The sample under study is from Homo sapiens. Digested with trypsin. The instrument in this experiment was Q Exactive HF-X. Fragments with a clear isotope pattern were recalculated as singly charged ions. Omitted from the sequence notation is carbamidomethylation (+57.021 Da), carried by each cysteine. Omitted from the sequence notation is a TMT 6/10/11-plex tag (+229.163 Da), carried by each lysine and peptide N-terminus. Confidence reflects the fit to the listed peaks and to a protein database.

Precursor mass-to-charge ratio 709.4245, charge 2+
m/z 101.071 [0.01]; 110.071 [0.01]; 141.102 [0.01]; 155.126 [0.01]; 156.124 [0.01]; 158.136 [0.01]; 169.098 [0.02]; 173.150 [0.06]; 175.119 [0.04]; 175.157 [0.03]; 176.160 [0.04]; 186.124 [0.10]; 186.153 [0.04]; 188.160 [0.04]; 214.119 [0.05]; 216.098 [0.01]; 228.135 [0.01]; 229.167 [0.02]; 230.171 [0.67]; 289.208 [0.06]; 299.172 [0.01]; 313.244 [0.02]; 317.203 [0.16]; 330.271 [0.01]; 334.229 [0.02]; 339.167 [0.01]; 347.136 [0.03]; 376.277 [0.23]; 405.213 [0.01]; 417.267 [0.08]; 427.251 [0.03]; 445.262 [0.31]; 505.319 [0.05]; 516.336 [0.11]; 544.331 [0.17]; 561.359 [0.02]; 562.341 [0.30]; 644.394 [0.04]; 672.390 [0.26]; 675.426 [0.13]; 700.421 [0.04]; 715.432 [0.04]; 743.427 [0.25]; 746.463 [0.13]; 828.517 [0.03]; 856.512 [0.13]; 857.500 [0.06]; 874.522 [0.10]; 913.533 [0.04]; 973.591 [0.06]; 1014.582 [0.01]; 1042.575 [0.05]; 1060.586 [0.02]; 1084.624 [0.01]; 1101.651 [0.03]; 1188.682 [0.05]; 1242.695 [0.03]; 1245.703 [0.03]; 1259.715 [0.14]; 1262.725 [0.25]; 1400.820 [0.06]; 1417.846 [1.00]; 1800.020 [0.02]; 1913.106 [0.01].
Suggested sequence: SQVQAIGEK
Estimated probability: 99%
Modified residues: only the fixed ones | Theoretical neutral mass: 1416.8342 Da | Matched intensity: 79% | Neutral mass: 1416.834 Da
Explained peaks:
m/z 101.071 [0.01] (Q immonium); 110.071 [0.01] (none); 141.102 [0.01] (none); 155.126 [0.01] (none); 156.124 [0.01] (none); 158.136 [0.01] (none); 169.098 [0.02] (none); 173.150 [0.06] (none); 175.119 [0.04] (none); 175.157 [0.03] (none); 176.160 [0.04] (none); 186.124 [0.10] (none); 186.153 [0.04] (none); 188.160 [0.04] (none); 214.119 [0.05] (none); 216.098 [0.01] (none); 228.135 [0.01] (internal QV); 229.167 [0.02] (none); 230.171 [0.67] (whole tag); 289.208 [0.06] (a1); 299.172 [0.01] (internal VQA); 313.244 [0.02] (none); 317.203 [0.16] (b1); 330.271 [0.01] (none); 334.229 [0.02] (none); 339.167 [0.01] (none); 347.136 [0.03] (none); 376.277 [0.23] (y1); 405.213 [0.01] (none); 417.267 [0.08] (a2); 427.251 [0.03] (b2-H2O); 445.262 [0.31] (b2); 505.319 [0.05] (y2); 516.336 [0.11] (a3); 544.331 [0.17] (b3); 561.359 [0.02] (none); 562.341 [0.30] (y3); 644.394 [0.04] (a4); 672.390 [0.26] (b4); 675.426 [0.13] (y4); 700.421 [0.04] (parent-H2O++); 715.432 [0.04] (a5); 743.427 [0.25] (b5); 746.463 [0.13] (y5); 828.517 [0.03] (a6); 856.512 [0.13] (b6); 857.500 [0.06] (y6-NH3); 874.522 [0.10] (y6); 913.533 [0.04] (b7); 973.591 [0.06] (y7); 1014.582 [0.01] (a8); 1042.575 [0.05] (b8); 1060.586 [0.02] (none); 1084.624 [0.01] (y8-NH3); 1101.651 [0.03] (y8); 1188.682 [0.05] (none); 1242.695 [0.03] (none); 1245.703 [0.03] (none); 1259.715 [0.14] (none); 1262.725 [0.25] (none); 1400.820 [0.06] (none); 1417.846 [1.00] (parent); 1800.020 [0.02] (none); 1913.106 [0.01] (none).